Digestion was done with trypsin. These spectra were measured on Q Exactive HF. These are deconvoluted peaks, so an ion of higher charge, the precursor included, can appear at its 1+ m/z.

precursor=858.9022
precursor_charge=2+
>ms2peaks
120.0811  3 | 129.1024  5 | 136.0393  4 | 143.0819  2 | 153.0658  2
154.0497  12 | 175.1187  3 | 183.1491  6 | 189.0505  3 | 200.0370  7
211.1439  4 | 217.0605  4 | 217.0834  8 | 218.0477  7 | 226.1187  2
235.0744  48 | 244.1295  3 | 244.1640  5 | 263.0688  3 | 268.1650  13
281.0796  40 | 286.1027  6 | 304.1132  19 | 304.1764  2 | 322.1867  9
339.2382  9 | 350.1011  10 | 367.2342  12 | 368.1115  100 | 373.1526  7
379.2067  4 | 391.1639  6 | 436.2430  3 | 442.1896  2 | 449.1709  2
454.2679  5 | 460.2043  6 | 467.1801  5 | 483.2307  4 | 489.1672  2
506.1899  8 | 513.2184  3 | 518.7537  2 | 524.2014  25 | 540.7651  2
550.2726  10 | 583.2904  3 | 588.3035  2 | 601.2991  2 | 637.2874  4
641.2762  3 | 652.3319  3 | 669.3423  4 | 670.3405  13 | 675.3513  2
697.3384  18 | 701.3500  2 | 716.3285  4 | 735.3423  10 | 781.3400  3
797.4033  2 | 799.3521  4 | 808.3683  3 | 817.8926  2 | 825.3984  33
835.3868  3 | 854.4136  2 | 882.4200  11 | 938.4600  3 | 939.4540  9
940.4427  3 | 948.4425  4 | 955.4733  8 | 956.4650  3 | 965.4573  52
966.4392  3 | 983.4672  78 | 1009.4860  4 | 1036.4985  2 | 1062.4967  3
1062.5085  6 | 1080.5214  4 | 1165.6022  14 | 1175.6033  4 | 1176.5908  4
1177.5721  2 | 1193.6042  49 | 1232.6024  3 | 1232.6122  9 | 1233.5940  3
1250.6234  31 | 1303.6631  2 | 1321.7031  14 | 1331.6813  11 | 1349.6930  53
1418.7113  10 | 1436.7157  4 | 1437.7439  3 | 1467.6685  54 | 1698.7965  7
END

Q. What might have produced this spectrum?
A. AIHGGNFQGTPIGVSM[Oxidation]D
Confidence: very high, 99%
Alternative assignments: none found

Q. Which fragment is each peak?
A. 120.08 is immonium F, 183.15 is internal PI-CO, 211.14 is internal PI, 217.08 is y2-CH4SO, 226.12 is internal GVS-H2O, 235.07 is internal SM[Oxidation], 244.13 is internal GVS, 263.07 is y2-H2O, 268.17 is internal PIG, 281.08 is y2, 304.11 is y3-CH4SO, 304.18 is b3-H2O, 322.19 is b3, 350.10 is y3-H2O, 367.23 is internal PIGV, 368.11 is y3, 379.21 is b4, 391.16 is internal GVSM[Oxidation], 449.17 is y4-H2O, 454.27 is internal PIGVS, 460.20 is y5-CH4SO, 467.18 is y4, 483.23 is b10-H2O^2+, 506.19 is y5-H2O, 524.20 is y5, 540.77 is b11^2+, 550.27 is b6, 588.30 is b12-H2O^2+, 601.30 is internal PIGVSM[Oxidation], 637.29 is y6, 669.34 is a7, 670.34 is y7-CH4SO, 675.35 is b14^2+, 697.34 is b7, 716.33 is y7-H2O, 797.40 is a8, 808.37 is b8-NH3, 825.40 is b8, 835.39 is y8, 882.42 is b9, 955.47 is a10, 956.47 is y10-CH4SO, 965.46 is b10-H2O, 966.44 is b10-NH3, 983.47 is b10, 1062.51 is b11-H2O, 1080.52 is b11, 1165.60 is a12, 1175.60 is b12-H2O, 1193.60 is b12, 1232.61 is b13-H2O, 1233.59 is b13-NH3, 1250.62 is b13, 1321.70 is a14, 1331.68 is b14-H2O, 1349.69 is b14, 1418.71 is b15-H2O, 1436.72 is b15